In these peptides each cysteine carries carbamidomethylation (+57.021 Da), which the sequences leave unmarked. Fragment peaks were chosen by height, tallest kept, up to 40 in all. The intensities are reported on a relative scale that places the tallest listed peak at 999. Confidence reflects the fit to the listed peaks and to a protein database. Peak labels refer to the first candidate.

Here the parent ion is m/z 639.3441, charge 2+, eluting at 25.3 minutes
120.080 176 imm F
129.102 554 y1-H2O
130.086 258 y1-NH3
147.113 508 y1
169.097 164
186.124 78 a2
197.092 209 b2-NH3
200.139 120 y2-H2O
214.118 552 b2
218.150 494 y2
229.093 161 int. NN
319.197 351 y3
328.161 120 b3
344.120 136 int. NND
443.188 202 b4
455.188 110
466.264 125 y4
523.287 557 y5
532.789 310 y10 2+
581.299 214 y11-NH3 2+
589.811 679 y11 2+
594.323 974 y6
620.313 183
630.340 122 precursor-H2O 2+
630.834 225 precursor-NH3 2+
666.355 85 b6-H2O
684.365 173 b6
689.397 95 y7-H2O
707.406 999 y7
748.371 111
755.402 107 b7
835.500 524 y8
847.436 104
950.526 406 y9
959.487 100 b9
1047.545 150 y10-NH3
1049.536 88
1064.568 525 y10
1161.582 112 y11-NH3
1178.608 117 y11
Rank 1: VNNDKLAGFTAK
Probability: 99%
Calculated mass: 1276.6776 Da; Cleavages seen: 11 of 11; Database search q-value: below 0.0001; Organism: Flavobacterium johnsoniae; Observed mass: 1276.674 Da; Order not shown by the fragments: none

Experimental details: The biological source of the sample is Flavobacterium johnsoniae UW101. Experimental condition: strain: UW101; extract: SDS-PAGE gel bands, trypsin digest. The digest was prepared with trypsin. Data acquired on Orbitrap Fusion Lumos.